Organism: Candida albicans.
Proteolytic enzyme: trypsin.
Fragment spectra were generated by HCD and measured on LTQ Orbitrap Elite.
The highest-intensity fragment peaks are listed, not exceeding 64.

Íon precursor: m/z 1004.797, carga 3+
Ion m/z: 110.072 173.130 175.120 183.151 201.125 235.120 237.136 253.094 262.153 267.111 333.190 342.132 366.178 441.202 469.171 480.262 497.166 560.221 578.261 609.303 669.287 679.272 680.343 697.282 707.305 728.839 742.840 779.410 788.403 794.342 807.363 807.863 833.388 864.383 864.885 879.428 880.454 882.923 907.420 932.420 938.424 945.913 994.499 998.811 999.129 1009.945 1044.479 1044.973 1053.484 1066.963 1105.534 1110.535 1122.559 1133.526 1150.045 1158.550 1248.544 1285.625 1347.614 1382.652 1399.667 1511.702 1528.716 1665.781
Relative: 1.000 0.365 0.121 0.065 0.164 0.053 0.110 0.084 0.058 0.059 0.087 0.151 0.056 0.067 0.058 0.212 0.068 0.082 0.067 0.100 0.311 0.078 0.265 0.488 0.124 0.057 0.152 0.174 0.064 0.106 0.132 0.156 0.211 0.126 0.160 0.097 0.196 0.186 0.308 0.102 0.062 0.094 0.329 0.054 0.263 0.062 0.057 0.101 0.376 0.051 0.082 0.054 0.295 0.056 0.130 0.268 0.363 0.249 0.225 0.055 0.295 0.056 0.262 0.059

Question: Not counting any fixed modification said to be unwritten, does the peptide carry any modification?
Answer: Modifications to report: none.

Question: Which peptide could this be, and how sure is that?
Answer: TVEDDHPIPEDVHENYQNTVAEFASR
Match confidence: confident

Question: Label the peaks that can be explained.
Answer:
immonium H: 110.07
b6: 697.28
y18++: 1053.48
a2: 173.13
b11: 1248.54
y9: 994.50
a6: 669.29
b8: 907.42
y12: 1399.67
y10: 1122.56
y20++: 1158.55
y6: 680.34
precursor-NH3+++: 999.13
y13: 1528.72
y11: 1285.63
b12: 1347.61
y4: 480.26
y14++: 833.39
y8: 880.45
y15++: 882.92
y7: 779.41
b2: 201.13
b15++ iso1: 864.89
b14++ iso1: 807.86
b13++: 742.84
int. PED: 342.13
b14++: 807.36
y20-NH3++: 1150.05
b15++: 864.38
int. PEDVHE: 707.31
y1: 175.12
int. VH: 237.14
b7: 794.34
y18-NH3++: 1044.97
y5: 609.30
a8: 879.43
b16++: 945.91
y3: 333.19
int. DH: 253.09
y10-NH3: 1105.53
b5: 560.22
b6-H2O: 679.27
int. EDDH: 497.17
int. PEDV: 441.20
int. PEDVH: 578.26
b17++: 1009.95
int. HE: 267.11
y14: 1665.78
y2: 262.15
y18-H2O++: 1044.48
b10: 1133.53
int. VHE: 366.18
y12-NH3: 1382.65
int. HP: 235.12
b18++: 1066.96

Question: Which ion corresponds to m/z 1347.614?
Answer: At m/z 1347.614 the ion is b12, which denotes the first 12 residues (TVEDDHPIPEDV), charge 1+.

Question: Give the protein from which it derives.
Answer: Plasma membrane ATPase 1 (PMA1, P28877), residues 460 to 485; it is shared, with other genes numbering 1.